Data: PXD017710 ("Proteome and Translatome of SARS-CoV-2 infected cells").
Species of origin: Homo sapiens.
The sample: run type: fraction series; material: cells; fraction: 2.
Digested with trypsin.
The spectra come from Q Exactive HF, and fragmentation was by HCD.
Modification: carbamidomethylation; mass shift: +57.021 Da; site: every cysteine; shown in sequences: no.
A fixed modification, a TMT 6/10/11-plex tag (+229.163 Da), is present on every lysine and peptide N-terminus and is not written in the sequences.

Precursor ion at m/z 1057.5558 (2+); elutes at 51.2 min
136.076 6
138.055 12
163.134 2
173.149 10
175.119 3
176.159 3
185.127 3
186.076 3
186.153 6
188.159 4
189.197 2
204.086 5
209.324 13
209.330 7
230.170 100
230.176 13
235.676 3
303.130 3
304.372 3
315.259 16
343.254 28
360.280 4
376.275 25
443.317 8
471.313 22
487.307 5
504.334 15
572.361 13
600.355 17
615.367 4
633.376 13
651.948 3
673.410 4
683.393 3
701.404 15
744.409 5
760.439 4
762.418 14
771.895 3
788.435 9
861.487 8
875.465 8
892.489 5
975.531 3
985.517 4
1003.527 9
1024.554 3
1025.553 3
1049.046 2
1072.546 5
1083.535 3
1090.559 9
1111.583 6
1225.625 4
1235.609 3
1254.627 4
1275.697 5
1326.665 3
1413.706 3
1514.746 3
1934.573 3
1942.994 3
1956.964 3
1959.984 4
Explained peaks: y1 (376.275), y2 (504.334), y3 (633.376), y4 (762.418), y5 (861.487), y6 (1024.554), y7 (1111.583), y9 (1326.665), y10 (1413.706), y11 (1514.746), b1 (343.254), b2 (471.313), b3 (600.355), b4 (701.404), b5 (788.435), b6 (875.465), b7 (1003.527), b8 (1090.559), y2-NH3 (487.307), y3-H2O (615.367), y4-H2O (744.409), b4-H2O (683.393), b7-H2O (985.517), b8-H2O (1072.546), b9-H2O (1235.609), a1 (315.259), a2 (443.317), a3 (572.361), a4 (673.410), a5 (760.439), a7 (975.531), parent-NH3++ (1049.046), SSQ internal (303.130), immonium Y (136.076), intact tag (230.170), y6 13C (1025.553)
Top candidate: LQETSSQSYVEEQK
Confidence: 99%
Competing matches: -
Mods: only the fixed ones | Formula: C85[13C]8H150N20[15N]2O33 | Theoretical neutral mass: 2113.0945 Da | Precursor mass error: +1.2 ppm | From protein: Protein KRI1 homolog (KRI1, Q8N9T8) | Position in protein: 145-158 | Precursor neutral mass: 2113.097 Da | Residues whose order the peaks leave open: none